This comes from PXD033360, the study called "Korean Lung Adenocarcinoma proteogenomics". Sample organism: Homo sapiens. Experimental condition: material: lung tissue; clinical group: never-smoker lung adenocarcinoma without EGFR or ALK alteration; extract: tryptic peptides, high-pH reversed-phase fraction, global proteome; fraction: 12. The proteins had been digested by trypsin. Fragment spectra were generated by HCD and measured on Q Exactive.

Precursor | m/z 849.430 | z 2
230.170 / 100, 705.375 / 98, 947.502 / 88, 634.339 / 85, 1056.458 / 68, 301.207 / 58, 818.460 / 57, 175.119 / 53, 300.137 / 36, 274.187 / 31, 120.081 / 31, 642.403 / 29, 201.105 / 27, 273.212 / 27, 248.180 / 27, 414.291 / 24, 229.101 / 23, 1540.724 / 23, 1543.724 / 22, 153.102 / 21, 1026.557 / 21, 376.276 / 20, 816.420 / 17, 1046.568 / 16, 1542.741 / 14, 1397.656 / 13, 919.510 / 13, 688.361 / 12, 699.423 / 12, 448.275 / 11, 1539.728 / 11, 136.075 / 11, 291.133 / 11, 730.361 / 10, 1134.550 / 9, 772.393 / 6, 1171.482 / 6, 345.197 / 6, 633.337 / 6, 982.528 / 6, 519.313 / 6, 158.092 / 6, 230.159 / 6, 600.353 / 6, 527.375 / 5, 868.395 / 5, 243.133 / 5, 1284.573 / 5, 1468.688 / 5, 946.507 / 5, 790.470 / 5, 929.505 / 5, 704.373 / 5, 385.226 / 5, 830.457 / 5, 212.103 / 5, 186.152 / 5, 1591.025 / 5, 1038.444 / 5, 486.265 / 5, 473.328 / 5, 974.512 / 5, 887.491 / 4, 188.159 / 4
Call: [+229.1629]-ALLDGMGSC[+57.0215]LFER, probability 0.99
Mods: a TMT 6/10/11-plex tag on the N-terminus and carbamidomethylation on C9
Elemental formula: C70[13C]4H121N18[15N]O22S2
Intensity explained: 37%
Source protein: Disintegrin and metalloproteinase domain-containing protein 15 (ADAM15, Q13444)
Explained peaks: immonium F (120.08), y1-NH3 (158.09), y1 (175.12), whole tag (230.17), a1 (273.21), b1 (301.21), b2 (414.29), b3 (527.38), b4 (642.40), b5 (699.42), b6 (830.46), y7 (868.40), b7 (887.49), b8 (974.51), y9-H2O (1038.44), y9 (1056.46), b9 (1134.55), y10 (1171.48), y11 (1284.57), y12 (1397.66)